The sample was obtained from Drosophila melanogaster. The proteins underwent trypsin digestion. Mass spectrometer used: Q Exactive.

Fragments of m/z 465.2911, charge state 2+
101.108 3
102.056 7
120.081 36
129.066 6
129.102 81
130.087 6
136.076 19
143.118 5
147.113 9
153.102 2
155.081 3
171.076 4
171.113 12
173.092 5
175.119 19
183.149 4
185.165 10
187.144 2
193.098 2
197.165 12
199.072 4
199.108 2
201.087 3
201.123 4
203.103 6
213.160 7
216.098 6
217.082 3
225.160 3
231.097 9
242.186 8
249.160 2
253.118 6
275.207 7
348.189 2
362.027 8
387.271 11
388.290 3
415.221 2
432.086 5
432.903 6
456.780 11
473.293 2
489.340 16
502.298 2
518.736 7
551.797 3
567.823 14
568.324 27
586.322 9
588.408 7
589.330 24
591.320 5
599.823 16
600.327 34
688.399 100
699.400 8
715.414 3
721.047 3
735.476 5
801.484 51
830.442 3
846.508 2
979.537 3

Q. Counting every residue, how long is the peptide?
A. 8 residues in total.

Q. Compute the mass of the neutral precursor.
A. Neutral mass: 928.568 Da; formula: (m/z − 1.00728) × 2.

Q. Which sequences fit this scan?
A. KIVSDIVR (confidence 0.99)

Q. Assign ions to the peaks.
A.
ion	m/z
y1	175.119
y3	387.271
y4	502.298
y5	589.330
y6	688.399
y7	801.484
b2	242.186
b2-17	225.160
a1	101.108
parent-17^2	456.780
int(IVSD)	415.221

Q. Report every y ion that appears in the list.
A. y1, y3, y4, y5, y6 and y7.

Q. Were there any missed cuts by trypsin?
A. Cleavage did not occur after K1; the total is 1.

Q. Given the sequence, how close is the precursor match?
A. Calc. m/z 465.2926, error -3.1 ppm.